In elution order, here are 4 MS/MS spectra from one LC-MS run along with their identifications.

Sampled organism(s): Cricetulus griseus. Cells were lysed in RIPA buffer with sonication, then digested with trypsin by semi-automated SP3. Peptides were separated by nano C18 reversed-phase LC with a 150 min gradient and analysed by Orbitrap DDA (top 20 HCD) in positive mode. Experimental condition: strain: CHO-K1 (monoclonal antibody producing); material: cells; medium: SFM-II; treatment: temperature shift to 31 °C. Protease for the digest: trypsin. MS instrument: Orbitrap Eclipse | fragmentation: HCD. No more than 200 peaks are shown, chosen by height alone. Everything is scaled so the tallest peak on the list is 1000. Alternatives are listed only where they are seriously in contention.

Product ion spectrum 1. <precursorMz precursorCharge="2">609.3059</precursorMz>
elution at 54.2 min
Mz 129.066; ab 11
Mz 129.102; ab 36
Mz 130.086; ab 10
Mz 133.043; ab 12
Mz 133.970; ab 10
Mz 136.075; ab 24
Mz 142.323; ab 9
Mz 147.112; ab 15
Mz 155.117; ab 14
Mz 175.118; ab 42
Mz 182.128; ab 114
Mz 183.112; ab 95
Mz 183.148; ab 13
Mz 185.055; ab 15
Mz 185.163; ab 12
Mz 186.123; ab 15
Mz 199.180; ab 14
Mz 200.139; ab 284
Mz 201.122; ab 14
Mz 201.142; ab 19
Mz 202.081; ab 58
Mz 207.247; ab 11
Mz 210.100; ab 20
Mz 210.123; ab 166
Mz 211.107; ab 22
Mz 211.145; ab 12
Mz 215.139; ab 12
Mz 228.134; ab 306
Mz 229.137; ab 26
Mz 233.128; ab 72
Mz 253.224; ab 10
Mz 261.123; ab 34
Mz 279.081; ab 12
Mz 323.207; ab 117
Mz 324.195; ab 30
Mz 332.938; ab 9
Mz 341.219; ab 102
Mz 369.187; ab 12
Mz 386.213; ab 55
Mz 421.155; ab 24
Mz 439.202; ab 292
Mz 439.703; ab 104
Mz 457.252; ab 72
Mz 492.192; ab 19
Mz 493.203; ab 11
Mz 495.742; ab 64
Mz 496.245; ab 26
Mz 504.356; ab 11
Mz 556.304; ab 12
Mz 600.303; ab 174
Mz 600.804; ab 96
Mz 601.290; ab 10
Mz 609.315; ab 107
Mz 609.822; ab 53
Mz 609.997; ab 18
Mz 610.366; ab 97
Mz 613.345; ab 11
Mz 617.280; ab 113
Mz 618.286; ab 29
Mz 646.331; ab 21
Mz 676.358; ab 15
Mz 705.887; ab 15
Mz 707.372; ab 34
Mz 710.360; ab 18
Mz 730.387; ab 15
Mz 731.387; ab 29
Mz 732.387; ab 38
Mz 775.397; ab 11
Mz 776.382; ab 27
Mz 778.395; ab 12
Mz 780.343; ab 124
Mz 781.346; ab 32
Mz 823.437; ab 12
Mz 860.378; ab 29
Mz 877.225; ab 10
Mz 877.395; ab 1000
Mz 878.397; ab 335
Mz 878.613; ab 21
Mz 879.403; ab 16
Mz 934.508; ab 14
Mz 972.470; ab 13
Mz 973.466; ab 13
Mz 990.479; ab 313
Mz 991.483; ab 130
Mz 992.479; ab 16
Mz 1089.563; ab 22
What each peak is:
m/z 175.118: y1 +R
m/z 386.213: y3 +PN
m/z 457.252: y4 +A
m/z 617.280: y5 +C(+57.02)
m/z 780.343: y6 +Y
m/z 877.395: y7 +P
m/z 439.202: y7^2+
m/z 990.479: y8 +L
m/z 495.742: y8^2+
m/z 228.134: b2 +QV
m/z 341.219: b3 +L
m/z 369.187: y3-NH3
m/z 210.123: b2-H2O
m/z 211.107: b2-NH3
m/z 323.207: b3-H2O
m/z 200.139: a2
m/z 600.303: p-H2O^2+
m/z 183.148: int(LP-CO)
m/z 211.145: int(LP)
m/z 233.128: int(PY-CO)
m/z 261.123: int(PY)
m/z 421.155: int(PYC(+57.02))
m/z 492.192: int(PYC(+57.02)A)
m/z 133.043: immonium C(cam)
m/z 136.075: immonium Y
m/z 201.142: a2 M+1
m/z 229.137: b2 M+1
m/z 439.703: y7^2+ M+1
m/z 496.245: y8^2+ M+1
m/z 600.804: p-H2O^2+ M+1
m/z 618.286: y5 M+1
m/z 781.346: y6 M+1
m/z 878.397: y7 M+1
m/z 879.403: y7 M+2
m/z 991.483: y8 M+1
m/z 992.479: y8 M+2
Best hit: QVLPYC(+57.02)APNR
Match probability: 99%
Error: -4.1 ppm
Share of listed intensity explained: 78%
Backbone bonds with an ion: 7 of 9
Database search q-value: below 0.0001
Precursor neutral mass: 1216.597 Da

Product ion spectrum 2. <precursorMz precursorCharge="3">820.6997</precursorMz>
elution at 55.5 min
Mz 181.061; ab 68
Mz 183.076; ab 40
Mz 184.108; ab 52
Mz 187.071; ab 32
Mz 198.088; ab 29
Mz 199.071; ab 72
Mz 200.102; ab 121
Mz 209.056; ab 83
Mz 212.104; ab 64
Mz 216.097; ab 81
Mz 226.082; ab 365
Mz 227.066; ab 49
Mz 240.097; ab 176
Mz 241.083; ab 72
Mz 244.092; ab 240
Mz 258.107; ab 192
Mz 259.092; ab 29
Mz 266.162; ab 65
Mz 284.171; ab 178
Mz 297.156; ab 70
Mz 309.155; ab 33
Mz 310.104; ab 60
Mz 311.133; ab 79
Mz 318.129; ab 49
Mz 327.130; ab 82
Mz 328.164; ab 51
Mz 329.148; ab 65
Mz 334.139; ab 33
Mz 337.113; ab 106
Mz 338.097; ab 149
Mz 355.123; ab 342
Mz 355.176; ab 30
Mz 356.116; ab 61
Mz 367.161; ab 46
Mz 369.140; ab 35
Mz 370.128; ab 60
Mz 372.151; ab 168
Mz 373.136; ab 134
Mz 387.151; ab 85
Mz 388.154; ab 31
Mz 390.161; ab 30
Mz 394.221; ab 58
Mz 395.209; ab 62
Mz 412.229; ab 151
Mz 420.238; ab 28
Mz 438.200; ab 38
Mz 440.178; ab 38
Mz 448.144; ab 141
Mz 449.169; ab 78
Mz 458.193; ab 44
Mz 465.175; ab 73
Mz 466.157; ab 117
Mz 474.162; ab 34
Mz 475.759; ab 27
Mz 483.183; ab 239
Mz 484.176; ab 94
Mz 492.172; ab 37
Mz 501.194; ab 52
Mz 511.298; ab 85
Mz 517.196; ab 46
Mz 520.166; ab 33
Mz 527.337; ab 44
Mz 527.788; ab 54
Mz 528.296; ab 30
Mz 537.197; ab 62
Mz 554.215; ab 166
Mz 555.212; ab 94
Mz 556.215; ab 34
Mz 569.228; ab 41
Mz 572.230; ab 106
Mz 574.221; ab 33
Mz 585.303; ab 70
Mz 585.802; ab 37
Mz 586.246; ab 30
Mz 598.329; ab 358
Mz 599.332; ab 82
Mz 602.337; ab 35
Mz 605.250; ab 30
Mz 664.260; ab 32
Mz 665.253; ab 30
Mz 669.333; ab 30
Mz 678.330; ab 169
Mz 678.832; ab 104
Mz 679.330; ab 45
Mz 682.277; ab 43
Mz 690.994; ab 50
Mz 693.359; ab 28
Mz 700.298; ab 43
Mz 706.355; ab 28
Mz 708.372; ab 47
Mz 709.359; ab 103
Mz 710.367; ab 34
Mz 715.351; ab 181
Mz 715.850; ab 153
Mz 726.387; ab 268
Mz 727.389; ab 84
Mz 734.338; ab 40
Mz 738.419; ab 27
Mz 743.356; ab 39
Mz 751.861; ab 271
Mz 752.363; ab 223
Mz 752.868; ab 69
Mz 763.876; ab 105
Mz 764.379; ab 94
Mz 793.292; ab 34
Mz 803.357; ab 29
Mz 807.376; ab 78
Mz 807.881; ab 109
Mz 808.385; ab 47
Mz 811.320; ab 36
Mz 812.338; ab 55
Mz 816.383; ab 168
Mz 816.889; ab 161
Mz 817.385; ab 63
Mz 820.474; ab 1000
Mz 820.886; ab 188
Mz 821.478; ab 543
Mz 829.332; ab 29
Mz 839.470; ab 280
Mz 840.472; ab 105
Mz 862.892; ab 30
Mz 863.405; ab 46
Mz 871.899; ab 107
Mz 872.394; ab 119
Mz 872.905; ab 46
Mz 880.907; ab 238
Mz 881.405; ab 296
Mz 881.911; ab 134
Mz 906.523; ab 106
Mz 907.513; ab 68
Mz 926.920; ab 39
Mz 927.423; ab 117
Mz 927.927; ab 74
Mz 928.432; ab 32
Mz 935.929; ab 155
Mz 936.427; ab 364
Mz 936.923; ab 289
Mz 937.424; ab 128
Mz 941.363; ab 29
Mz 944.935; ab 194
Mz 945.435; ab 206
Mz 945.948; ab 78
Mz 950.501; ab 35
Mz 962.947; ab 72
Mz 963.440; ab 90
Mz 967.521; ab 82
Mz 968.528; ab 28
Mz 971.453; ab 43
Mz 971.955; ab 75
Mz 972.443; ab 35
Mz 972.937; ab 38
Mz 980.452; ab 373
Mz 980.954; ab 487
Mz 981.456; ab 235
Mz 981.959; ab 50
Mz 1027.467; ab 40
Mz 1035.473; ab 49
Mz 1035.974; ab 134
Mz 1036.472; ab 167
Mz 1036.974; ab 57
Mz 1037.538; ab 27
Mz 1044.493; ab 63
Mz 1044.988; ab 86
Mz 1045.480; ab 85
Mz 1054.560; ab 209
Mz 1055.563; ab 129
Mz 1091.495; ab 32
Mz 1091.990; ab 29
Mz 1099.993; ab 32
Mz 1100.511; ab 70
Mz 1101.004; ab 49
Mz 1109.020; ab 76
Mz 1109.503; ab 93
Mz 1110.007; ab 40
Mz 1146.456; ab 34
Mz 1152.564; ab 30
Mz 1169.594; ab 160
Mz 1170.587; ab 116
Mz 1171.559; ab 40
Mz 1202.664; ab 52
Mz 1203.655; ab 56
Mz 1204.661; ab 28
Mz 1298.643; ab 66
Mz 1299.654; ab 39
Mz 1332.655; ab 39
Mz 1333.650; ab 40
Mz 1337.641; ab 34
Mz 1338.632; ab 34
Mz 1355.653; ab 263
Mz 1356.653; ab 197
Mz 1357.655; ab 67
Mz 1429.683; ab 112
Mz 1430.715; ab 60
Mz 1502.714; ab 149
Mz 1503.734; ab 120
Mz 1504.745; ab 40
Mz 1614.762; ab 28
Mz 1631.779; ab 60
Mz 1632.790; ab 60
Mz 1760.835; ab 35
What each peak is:
m/z 284.171: y2 +HK
m/z 412.229: y3 +Q
m/z 511.298: y4 +V
m/z 598.329: y5 +S
m/z 726.387: y6 +Q
m/z 839.470: y7 +L
m/z 420.238: y7^2+
m/z 967.521: y8 +Q
m/z 1054.560: y9 +S
m/z 527.788: y9^2+
m/z 1169.594: y10 +D
m/z 585.303: y10^2+
m/z 1298.643: y11 +E
m/z 1355.653: y12 +G
m/z 678.330: y12^2+
m/z 1502.714: y13 +F
m/z 751.861: y13^2+
m/z 1631.779: y14 +E
m/z 816.383: y14^2+
m/z 880.907: y15^2+ +E
m/z 944.935: y16^2+ +Q
m/z 980.452: y17^2+ +A
m/z 1044.493: y18^2+ +Q
m/z 244.092: b2 +EN
m/z 373.136: b3 +E
m/z 501.194: b4 +Q
m/z 572.230: b5 +A
m/z 700.298: b6 +Q
m/z 829.332: b7 +E
m/z 266.162: y2-H2O
m/z 394.221: y3-H2O
m/z 395.209: y3-NH3
m/z 708.372: y6-H2O
m/z 709.359: y6-NH3
m/z 950.501: y8-NH3
m/z 475.759: y8-NH3^2+
m/z 1037.538: y9-NH3
m/z 1152.564: y10-NH3
m/z 1337.641: y12-H2O
m/z 669.333: y12-H2O^2+
m/z 743.356: y13-NH3^2+
m/z 807.376: y14-H2O^2+
m/z 807.881: y14-NH3^2+
m/z 871.899: y15-H2O^2+
m/z 935.929: y16-H2O^2+
m/z 936.427: y16-NH3^2+
m/z 971.453: y17-H2O^2+
m/z 1035.473: y18-H2O^2+
m/z 1035.974: y18-NH3^2+
m/z 1099.993: y19-H2O^2+
m/z 226.082: b2-H2O
m/z 227.066: b2-NH3
m/z 355.123: b3-H2O
m/z 483.183: b4-H2O
m/z 554.215: b5-H2O
m/z 682.277: b6-H2O
m/z 811.320: b7-H2O
m/z 216.097: a2
m/z 187.071: int(GE)
m/z 200.102: int(QA)
m/z 240.097: int(EQ-H2O)
m/z 241.083: int(EE-H2O)
m/z 258.107: int(EQ)
m/z 259.092: int(EE)
m/z 311.133: int(EQA-H2O)
m/z 329.148: int(EQA)
m/z 334.139: int(EFG)
m/z 369.140: int(QEE-H2O)
m/z 372.151: int(NEQ)
m/z 387.151: int(QEE)
m/z 449.169: int(FGED)
m/z 388.154: int(QEE) M+1
m/z 585.802: y10^2+ M+1
m/z 599.332: y5 M+1
m/z 678.832: y12^2+ M+1
m/z 679.330: y12^2+ M+2
m/z 710.367: y6-NH3 M+1
m/z 727.389: y6 M+1
m/z 752.363: y13^2+ M+1
m/z 752.868: y13^2+ M+2
m/z 808.385: y14-NH3^2+ M+1
m/z 816.889: y14^2+ M+1
m/z 817.385: y14^2+ M+2
m/z 840.472: y7 M+1
m/z 872.394: y15-H2O^2+ M+1
m/z 881.405: y15^2+ M+1
m/z 881.911: y15^2+ M+2
m/z 936.923: y16-NH3^2+ M+1
m/z 937.424: y16-NH3^2+ M+2
m/z 945.435: y16^2+ M+1
m/z 968.528: y8 M+1
m/z 971.955: y17-H2O^2+ M+1
m/z 980.954: y17^2+ M+1
m/z 981.456: y17^2+ M+2
m/z 981.959: y17^2+ M+3
m/z 1036.472: y18-NH3^2+ M+1
m/z 1036.974: y18-NH3^2+ M+2
m/z 1044.988: y18^2+ M+1
m/z 1055.563: y9 M+1
m/z 1170.587: y10 M+1
m/z 1299.654: y11 M+1
m/z 1356.653: y12 M+1
m/z 1357.655: y12 M+2
m/z 1632.790: y14 M+1
Best hit: ENEQAQEEFGEDSQLQSVQHK
Match probability: 99%
Error: -2.6 ppm
Share of listed intensity explained: 64%
Backbone bonds with an ion: 18 of 20
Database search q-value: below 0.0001
Precursor neutral mass: 2459.077 Da

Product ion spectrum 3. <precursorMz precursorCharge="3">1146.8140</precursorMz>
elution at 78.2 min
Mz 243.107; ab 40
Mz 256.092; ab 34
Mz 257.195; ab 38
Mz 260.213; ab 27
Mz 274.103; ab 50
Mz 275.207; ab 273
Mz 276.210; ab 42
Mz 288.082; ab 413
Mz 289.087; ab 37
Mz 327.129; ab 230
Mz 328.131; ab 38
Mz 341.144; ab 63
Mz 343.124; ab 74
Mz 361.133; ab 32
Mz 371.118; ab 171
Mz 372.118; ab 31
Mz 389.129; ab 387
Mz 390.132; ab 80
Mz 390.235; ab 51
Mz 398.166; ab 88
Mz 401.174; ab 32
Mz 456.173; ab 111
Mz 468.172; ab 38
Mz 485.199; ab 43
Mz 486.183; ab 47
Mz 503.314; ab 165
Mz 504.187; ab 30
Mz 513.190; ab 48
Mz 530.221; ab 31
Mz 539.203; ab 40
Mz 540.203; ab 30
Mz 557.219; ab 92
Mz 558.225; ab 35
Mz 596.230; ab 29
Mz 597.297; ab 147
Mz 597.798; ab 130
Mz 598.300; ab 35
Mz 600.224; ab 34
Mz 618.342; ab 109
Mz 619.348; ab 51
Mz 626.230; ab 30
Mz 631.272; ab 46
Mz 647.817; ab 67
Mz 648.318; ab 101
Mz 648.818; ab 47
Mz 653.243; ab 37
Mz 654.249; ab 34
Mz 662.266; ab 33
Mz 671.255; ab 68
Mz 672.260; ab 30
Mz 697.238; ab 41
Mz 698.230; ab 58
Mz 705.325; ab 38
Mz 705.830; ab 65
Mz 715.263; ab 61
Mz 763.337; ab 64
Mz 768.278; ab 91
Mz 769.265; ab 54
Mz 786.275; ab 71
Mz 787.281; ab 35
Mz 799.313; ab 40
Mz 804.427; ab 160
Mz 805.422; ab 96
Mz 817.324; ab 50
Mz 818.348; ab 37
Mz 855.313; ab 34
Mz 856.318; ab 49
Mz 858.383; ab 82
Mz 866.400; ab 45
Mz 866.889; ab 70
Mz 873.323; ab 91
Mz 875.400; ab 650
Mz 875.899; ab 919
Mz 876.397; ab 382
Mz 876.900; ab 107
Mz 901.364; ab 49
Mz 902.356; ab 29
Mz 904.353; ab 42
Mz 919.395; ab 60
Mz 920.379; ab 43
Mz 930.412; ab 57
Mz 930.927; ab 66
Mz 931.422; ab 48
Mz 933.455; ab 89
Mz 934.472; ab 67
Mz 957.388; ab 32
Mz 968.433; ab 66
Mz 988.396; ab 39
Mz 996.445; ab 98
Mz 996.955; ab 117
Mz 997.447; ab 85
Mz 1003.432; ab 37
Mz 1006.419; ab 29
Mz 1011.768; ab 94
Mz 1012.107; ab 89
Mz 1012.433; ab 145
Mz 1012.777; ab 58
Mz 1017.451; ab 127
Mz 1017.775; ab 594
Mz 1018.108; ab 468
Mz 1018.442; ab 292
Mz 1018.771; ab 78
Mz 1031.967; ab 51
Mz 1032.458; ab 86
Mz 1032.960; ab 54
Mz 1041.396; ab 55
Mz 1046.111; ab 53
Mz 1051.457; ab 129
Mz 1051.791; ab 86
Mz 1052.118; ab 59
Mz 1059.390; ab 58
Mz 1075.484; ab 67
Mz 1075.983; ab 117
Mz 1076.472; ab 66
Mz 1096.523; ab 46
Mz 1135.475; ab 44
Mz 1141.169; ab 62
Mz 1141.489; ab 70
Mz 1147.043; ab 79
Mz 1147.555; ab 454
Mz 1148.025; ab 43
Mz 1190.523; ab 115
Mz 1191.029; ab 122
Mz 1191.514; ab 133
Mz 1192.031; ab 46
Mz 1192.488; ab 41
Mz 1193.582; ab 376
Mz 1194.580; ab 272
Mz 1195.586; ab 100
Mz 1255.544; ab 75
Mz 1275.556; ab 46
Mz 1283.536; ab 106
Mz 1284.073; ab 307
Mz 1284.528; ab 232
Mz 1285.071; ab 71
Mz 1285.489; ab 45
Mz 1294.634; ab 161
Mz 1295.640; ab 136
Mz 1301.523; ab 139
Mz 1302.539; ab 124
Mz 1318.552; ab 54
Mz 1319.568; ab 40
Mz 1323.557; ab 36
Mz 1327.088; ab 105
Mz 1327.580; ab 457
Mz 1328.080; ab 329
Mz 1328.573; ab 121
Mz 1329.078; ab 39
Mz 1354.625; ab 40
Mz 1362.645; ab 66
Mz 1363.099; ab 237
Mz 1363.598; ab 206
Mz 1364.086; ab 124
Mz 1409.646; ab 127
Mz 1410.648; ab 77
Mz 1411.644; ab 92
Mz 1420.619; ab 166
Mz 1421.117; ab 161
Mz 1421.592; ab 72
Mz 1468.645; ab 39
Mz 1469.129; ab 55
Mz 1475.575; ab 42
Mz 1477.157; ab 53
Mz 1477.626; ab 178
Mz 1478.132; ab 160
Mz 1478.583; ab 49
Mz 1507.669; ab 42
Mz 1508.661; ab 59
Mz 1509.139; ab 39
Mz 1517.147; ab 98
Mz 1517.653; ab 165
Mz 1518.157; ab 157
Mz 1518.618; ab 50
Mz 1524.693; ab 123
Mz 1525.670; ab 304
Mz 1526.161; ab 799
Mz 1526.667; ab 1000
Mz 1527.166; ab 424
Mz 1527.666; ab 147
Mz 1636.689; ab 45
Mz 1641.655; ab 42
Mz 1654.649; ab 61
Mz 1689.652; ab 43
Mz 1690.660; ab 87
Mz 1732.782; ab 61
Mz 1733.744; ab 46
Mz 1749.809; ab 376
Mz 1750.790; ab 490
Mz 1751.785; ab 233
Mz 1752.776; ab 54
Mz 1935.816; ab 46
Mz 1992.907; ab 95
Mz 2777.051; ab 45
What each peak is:
m/z 275.207: y2 +KK
m/z 390.235: y3 +D
m/z 503.314: y4 +L
m/z 618.342: y5 +D
m/z 804.427: y6 +W
m/z 933.455: y7 +E
m/z 1096.523: y8 +Y
m/z 1193.582: y9 +P
m/z 597.297: y9^2+
m/z 1294.634: y10 +T
m/z 647.817: y10^2+
m/z 1409.646: y11 +D
m/z 705.325: y11^2+
m/z 1524.693: y12 +D
m/z 1749.809: y14 +PQ
m/z 875.400: y14^2+
m/z 996.445: y17^2+ +GGQ
m/z 1031.967: y18^2+ +A
m/z 1075.484: y19^2+ +S
m/z 1190.523: y21^2+ +TE
m/z 1283.536: y23^2+ +GE
m/z 1327.088: y24^2+ +S
m/z 1477.157: y27^2+ +NDA
m/z 1525.670: y28^2+ +P
m/z 288.082: b3 +DGD
m/z 389.129: b4 +T
m/z 486.183: b5 +P
m/z 600.224: b6 +N
m/z 715.263: b7 +D
m/z 786.275: b8 +A
m/z 873.323: b9 +S
m/z 1059.390: b11 +GE
m/z 1689.652: b18
m/z 257.195: y2-H2O
m/z 1507.669: y12-NH3
m/z 818.348: y13-NH3^2+
m/z 1732.782: y14-NH3
m/z 866.400: y14-H2O^2+
m/z 866.889: y14-NH3^2+
m/z 930.412: y15-H2O^2+
m/z 930.927: y15-NH3^2+
m/z 1318.552: y24-NH3^2+
m/z 1468.645: y27-NH3^2+
m/z 1517.147: y28-NH3^2+
m/z 371.118: b4-H2O
m/z 468.172: b5-H2O
m/z 697.238: b7-H2O
m/z 698.230: b7-NH3
m/z 768.278: b8-H2O
m/z 769.265: b8-NH3
m/z 855.313: b9-H2O
m/z 361.133: a4
m/z 243.107: int(GGQ)
m/z 256.092: int(GDT-H2O)
m/z 274.103: int(GDT)
m/z 327.129: int(PND)
m/z 341.144: int(PQD)
m/z 398.166: int(PNDA)
m/z 456.173: int(PQDD)
m/z 485.199: int(PNDAS)
m/z 530.221: int(WDLD)
m/z 557.219: int(PQDDT)
m/z 276.210: y2 M+1
m/z 289.087: b3 M+1
m/z 328.131: int(PND) M+1
m/z 372.118: b4-H2O M+1
m/z 390.132: b4 M+1
m/z 558.225: int(PQDDT) M+1
m/z 597.798: y9^2+ M+1
m/z 598.300: y9^2+ M+2
m/z 619.348: y5 M+1
m/z 648.318: y10^2+ M+1
m/z 648.818: y10^2+ M+2
m/z 705.830: y11^2+ M+1
m/z 787.281: b8 M+1
m/z 875.899: y14^2+ M+1
m/z 876.397: y14^2+ M+2
m/z 876.900: y14^2+ M+3
m/z 931.422: y15-NH3^2+ M+1
m/z 996.955: y17^2+ M+1
m/z 1075.983: y19^2+ M+1
m/z 1191.029: y21^2+ M+1
m/z 1194.580: y9 M+1
m/z 1195.586: y9 M+2
m/z 1295.640: y10 M+1
m/z 1410.648: y11 M+1
m/z 1411.644: y11 M+2
m/z 1508.661: y12-NH3 M+1
m/z 1517.653: y28-NH3^2+ M+1
m/z 1518.157: y28-NH3^2+ M+2
m/z 1526.161: y28^2+ M+1
m/z 1526.667: y28^2+ M+2
m/z 1527.166: y28^2+ M+3
m/z 1690.660: b18 M+1
Best hit: DGDTPNDASGETESAGGQPQDDTPYEWDLDKK
Match probability: 99%
Error: -2.6 ppm
Share of listed intensity explained: 56%
Backbone bonds with an ion: 23 of 31
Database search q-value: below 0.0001
Precursor neutral mass: 3437.420 Da

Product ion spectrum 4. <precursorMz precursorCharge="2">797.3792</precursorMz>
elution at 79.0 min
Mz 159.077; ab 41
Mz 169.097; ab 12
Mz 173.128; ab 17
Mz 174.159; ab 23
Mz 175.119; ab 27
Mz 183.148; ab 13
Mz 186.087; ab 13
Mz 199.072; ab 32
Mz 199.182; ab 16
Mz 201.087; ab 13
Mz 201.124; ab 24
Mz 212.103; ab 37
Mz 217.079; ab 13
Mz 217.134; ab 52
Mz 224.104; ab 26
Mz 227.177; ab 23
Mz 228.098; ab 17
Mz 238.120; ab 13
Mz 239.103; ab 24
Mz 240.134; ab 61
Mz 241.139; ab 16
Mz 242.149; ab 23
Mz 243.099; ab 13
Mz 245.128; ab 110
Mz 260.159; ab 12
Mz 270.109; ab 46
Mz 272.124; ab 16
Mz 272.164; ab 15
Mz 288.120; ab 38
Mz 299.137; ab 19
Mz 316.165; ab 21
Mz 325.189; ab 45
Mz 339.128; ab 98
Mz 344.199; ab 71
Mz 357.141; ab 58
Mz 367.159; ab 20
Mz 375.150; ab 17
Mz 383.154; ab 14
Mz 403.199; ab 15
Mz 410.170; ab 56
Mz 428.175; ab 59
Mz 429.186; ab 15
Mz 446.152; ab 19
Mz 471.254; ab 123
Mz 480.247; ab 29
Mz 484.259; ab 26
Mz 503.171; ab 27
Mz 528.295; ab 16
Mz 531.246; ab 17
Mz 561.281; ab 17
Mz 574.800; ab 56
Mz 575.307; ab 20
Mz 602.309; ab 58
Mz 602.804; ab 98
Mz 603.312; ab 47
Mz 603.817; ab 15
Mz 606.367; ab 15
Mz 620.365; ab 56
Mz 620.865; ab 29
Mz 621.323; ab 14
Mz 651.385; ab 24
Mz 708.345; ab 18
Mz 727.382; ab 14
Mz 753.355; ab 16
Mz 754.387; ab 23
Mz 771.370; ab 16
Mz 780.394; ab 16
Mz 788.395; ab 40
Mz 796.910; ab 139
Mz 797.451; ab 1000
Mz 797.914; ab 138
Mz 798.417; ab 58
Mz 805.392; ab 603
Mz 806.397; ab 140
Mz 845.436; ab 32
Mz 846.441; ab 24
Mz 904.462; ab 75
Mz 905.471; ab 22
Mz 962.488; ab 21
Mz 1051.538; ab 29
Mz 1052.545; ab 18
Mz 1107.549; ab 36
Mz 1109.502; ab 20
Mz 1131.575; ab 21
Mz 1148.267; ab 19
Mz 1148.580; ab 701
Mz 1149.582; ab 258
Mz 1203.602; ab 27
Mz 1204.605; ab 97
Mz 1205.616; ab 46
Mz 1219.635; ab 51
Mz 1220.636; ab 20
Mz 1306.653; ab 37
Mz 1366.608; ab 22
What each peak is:
m/z 175.119: y1 +R
m/z 561.281: y6
m/z 708.345: y7 +F
m/z 805.392: y8 +P
m/z 403.199: y8^2+
m/z 904.462: y9 +V
m/z 1051.538: y10 +F
m/z 1148.580: y11 +P
m/z 574.800: y11^2+
m/z 1219.635: y12 +A
m/z 1306.653: y13 +S
m/z 217.079: b2 +ES
m/z 288.120: b3 +A
m/z 375.150: b4 +S
m/z 1131.575: y11-NH3
m/z 199.072: b2-H2O
m/z 270.109: b3-H2O
m/z 357.141: b4-H2O
m/z 428.175: b5-H2O
m/z 771.370: b8-H2O
m/z 788.395: p-H2O^2+
m/z 159.077: int(SA)
m/z 169.097: int(AP)
m/z 186.087: int(GQ)
m/z 217.134: int(PF-CO)
m/z 245.128: int(PF)
m/z 316.165: int(APF)
m/z 344.199: int(PFV)
m/z 575.307: y11^2+ M+1
m/z 806.397: y8 M+1
m/z 905.471: y9 M+1
m/z 1052.545: y10 M+1
m/z 1149.582: y11 M+1
m/z 1220.636: y12 M+1
Best hit: ESASAPFVPFSGGGQR
Match probability: 99%
Error: -9.1 ppm
Share of listed intensity explained: 48%
Backbone bonds with an ion: 10 of 15
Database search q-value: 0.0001
Precursor neutral mass: 1592.744 Da